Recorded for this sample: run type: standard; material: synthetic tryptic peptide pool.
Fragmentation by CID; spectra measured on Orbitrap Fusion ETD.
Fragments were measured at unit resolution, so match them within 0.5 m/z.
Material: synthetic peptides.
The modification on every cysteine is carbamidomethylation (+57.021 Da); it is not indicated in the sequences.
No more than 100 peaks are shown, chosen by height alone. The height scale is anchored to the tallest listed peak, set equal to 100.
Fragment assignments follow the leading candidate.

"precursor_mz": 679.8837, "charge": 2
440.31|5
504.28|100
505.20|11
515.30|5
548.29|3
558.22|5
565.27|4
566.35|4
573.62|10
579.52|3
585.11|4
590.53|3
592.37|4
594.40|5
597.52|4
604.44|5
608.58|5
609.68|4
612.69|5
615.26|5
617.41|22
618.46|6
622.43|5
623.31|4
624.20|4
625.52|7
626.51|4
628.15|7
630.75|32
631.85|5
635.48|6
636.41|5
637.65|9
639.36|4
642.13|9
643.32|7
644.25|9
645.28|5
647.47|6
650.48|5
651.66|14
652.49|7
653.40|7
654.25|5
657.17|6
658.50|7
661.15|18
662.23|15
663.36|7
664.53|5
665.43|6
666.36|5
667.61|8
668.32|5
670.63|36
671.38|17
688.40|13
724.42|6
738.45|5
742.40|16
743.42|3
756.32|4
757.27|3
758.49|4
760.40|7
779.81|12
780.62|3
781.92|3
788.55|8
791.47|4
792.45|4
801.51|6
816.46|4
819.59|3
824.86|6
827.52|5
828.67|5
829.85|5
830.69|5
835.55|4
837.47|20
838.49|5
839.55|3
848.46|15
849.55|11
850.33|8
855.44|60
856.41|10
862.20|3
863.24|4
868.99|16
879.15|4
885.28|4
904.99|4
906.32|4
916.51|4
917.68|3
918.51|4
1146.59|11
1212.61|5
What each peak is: 504.28 y4, 617.41 y5, 688.40 y6, 801.51 y7, 916.51 y8, 1146.59 y10, 558.22 b5, 742.40 b7, 855.44 b8, 1212.61 b11, 653.40 b6-H2O, 724.42 b7-H2O, 837.47 b8-H2O, 670.63 p-H2O^2, 505.20 y4 M+1, 618.46 y5 M+1, 743.42 b7 M+1, 838.49 b8-H2O M+1, 856.41 b8 M+1
Assignment: LVTEDIALPLM(ox)K
Posterior probability: 0.99
Lower-ranked matches: -
Mods: oxidation on M11; Monoisotopic mass: 1357.7527 Da; Precursor mass error: +0.1 ppm; Share of listed intensity explained: 40%; Bond coverage: 7 of 11; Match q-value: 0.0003; Measured neutral mass: 1357.753 Da; Order taken from the database: L1-V2, T3-E4, P9-M11